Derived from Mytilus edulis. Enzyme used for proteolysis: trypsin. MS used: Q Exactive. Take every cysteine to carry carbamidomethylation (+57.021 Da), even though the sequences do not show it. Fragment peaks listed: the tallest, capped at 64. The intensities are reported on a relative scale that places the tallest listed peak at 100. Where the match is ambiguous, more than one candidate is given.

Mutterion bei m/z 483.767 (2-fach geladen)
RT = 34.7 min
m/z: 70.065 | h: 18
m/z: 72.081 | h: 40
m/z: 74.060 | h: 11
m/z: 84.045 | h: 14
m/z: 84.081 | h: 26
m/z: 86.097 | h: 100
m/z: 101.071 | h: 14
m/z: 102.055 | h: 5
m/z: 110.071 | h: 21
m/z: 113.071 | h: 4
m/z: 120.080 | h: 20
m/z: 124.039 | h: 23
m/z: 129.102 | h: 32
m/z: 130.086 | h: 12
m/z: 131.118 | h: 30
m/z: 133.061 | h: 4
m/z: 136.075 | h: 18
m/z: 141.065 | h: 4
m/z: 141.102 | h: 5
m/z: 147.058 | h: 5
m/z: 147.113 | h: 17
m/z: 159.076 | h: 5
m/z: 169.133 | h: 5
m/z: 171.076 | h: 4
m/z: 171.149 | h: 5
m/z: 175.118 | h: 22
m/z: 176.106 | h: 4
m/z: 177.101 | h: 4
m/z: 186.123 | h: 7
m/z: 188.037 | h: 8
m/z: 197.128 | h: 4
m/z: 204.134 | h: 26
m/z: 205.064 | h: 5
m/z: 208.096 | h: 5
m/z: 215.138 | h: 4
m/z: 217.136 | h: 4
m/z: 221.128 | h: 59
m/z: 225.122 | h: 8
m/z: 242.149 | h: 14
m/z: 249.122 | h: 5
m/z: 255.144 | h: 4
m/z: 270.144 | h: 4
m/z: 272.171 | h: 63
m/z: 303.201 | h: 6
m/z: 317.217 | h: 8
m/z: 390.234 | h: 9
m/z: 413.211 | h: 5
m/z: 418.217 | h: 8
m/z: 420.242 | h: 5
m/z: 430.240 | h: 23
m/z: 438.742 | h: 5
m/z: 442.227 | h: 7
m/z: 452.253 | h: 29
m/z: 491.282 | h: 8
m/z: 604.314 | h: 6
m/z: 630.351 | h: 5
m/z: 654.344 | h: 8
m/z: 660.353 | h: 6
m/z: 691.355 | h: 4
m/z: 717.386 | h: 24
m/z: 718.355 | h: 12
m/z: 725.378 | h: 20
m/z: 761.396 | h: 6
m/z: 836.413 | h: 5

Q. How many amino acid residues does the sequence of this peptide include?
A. 9 residues long.

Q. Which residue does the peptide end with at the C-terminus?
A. Lysine [K].

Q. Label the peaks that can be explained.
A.
y1+ 147.113
y2+ 204.134
y3+ 303.201
y4+ 390.234
y5+ 491.282
y6+ 654.344
y7+ 725.378
b2+ 242.149
y1-H2O+ 129.102
y1-NH3+ 130.086
y2-H2O+ 186.123
y8-NH3+ 836.413
y8-H2O++ 418.217
b2-NH3+ 225.122
imm. V 72.081
imm. T 74.060
imm. Q-NH3 84.045
imm. K-NH3 84.081
imm. L/I 86.097
imm. Q 101.071
imm. Y 136.075

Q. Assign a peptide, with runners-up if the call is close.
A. LQAYTSVGK
Conf.: 0.99
Could also be: none found

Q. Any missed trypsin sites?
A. No site was missed.